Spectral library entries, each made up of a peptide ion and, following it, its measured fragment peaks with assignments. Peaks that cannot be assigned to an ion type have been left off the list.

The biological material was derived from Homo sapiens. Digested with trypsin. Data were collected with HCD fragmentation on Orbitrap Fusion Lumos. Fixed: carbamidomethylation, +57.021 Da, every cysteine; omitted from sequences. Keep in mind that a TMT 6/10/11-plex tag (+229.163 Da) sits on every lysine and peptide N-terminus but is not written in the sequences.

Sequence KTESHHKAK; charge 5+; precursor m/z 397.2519
[521.31,20] <b5 2+>
[512.30,4] <b5-H2O 2+>
[471.32,36] <y4 2+>
[452.78,16] <b4 2+>
[447.31,43] <y2>
[429.30,4] <y2-H2O>
[409.26,6] <b3 2+>
[402.79,53] <y3 2+>
[376.28,31] <y1>
[314.55,20] <y4 3+>
[230.17,100] <whole tag>
[110.07,84] <imm. H>
Confidence: 0.99